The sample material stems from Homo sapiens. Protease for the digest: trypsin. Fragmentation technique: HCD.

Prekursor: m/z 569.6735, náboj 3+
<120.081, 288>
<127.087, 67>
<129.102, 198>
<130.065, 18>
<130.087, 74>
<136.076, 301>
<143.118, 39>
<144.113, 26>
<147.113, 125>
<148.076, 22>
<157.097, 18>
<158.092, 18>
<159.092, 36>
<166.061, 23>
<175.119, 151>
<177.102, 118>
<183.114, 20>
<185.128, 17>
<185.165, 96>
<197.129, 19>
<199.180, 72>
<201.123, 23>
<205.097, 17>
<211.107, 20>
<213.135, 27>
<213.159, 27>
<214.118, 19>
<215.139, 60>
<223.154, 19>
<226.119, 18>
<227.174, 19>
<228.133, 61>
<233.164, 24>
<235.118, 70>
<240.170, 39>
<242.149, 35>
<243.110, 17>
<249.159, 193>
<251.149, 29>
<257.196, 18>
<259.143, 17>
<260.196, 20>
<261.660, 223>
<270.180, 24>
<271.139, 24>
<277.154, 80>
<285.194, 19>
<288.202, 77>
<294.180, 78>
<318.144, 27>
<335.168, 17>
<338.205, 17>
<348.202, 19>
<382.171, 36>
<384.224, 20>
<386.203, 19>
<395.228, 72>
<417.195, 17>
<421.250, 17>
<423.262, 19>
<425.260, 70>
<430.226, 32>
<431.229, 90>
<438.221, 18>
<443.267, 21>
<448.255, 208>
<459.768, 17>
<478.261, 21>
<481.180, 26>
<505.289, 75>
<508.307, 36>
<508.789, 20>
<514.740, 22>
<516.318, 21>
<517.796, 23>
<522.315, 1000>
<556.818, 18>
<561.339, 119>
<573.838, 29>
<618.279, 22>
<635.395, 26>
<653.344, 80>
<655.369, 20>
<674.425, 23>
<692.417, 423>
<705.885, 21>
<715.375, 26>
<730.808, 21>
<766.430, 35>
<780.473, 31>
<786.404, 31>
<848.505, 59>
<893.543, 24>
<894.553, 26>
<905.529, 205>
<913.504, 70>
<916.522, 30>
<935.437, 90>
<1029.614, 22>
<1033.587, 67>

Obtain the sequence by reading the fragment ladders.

The 3+ precursor at m/z 569.6735 corresponds to a neutral mass of 1705.999 Da.

In the y series, reading runs from the C-terminus and begins at water plus a proton (19.018):
y1 175.119: +156.101 = R
y2 288.202: +113.083 = L/I
y3 425.260: +137.058 = H
y4 522.315: +97.055 = P
y5 635.395: +113.080 = L/I
y6 692.417: +57.022 = G
y ion 848.505: +156.088 = a mass that would fit R, or G + V
y ion 905.529: +57.024 = G
y ion 1033.587: +128.058 = Q
Subtracting the last y ion from MH+: 673.42 = residues left unassigned

Start at 1.007 (a proton) and follow the b series from the N-terminus:
b ion 157.097: +156.090 = a mass that would fit R, or G + V
b ion 448.255: +291.158 = a mass that would fit K + Y
b ion 561.339: +113.084 = L/I
b ion 674.425: +113.086 = L/I
b ion 916.522: +242.097 = a mass that would fit N + Q

Between the cleavages of b 916.522 and y 848.505, by the precursor mass: 57.01 = G
Between the cleavages of b 916.522 and y 692.417, by the precursor mass: 99.07 = V

Combined: [156.090][291.158]LLQGGVGLPHLR. These steps give only the mass of each gap. I and L are not distinguished.

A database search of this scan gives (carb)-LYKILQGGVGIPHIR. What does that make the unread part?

(carb)-L weighs 156.090, for the gap of 156.090.
YK weighs 291.158, for the gap of 291.158.
Total: 1705.999 Da calculated, 1705.999 Da from the precursor.

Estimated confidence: 99%
Peak annotations:
522.315,y4
692.417,y6
136.076,imm Y
261.660,y4^2
448.255,b3
905.529,y9
129.102,a1
175.119,y1
561.339,b4
431.229,b3-NH3
288.202,y2
505.289,y4-NH3
199.180,internal IL-CO
425.260,y3
235.118,internal PH
1033.587,y10
848.505,y8
242.149,internal LQ
916.522,b8
251.149,internal HI
573.838,y11^2
213.135,y3^2
635.395,y5
271.139,internal GGVG
270.180,internal VGI
674.425,b5
508.789,y10-NH3^2
227.174,internal IL
348.202,internal IPH
214.118,internal GGV
223.154,internal HI-CO
158.092,y1-NH3
157.097,b1
243.110,internal QGG
421.250,b7-H2O^2